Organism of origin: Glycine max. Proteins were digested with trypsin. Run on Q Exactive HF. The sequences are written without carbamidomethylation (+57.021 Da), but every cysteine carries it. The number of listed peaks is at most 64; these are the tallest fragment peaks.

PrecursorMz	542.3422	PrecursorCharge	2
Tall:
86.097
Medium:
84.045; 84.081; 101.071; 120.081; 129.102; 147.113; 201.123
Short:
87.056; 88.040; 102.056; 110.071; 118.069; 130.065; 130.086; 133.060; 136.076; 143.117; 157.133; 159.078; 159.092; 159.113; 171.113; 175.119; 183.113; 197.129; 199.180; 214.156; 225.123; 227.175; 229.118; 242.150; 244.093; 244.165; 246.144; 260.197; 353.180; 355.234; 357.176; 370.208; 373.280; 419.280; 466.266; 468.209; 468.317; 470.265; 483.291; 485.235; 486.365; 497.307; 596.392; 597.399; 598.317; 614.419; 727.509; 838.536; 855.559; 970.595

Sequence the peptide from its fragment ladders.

The precursor at m/z 542.3422 with charge 2+ has a neutral mass of 1082.670 Da.

y series, C-terminal end first, starting from the mass of water plus a proton (19.018):
y1 147.113: +128.095 = K
y2 260.197: +113.084 = L/I
y3 373.280: +113.083 = L/I
y4 486.365: +113.085 = L/I
y5 614.419: +128.054 = Q
y6 727.509: +113.090 = L/I
y7 855.559: +128.050 = Q
y8 970.595: +115.036 = D
Gap between the last y ion and the whole peptide (MH+): 113.08 = L/I

b ladder as read from the N-terminus, with a proton (1.007) as the base:
b2 229.118: +228.111 = possibly D + L/I, or E + V, or M + P
b3 357.176: +128.058 = Q
b4 470.265: +113.089 = L/I
b5 598.317: +128.052 = Q

The matching sequence is LDQLQLLLK, which has a calculated mass of 1082.670 Da. The mass differences alone cannot distinguish L from I.

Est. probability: 99%
Labelled peaks:
84.045 → immonium Q-17
84.081 → immonium K-17
86.097 → immonium L/I
88.040 → immonium D
101.071 → immonium Q
129.102 → y1-18
130.086 → y1-17
147.113 → y1
199.180 → LL-28 internal
201.123 → a2
214.156 → QL-28 internal
227.175 → LL internal
229.118 → b2
242.150 → QL internal
244.093 → DQ internal
260.197 → y2
355.234 → LQL internal
357.176 → b3
370.208 → QLQ internal
373.280 → y3
468.317 → LQLL internal
470.265 → b4
483.291 → QLQL internal
485.235 → DQLQ internal
486.365 → y4
597.399 → y5-17
598.317 → b5
614.419 → y5
727.509 → y6
838.536 → y7-17
855.559 → y7
970.595 → y8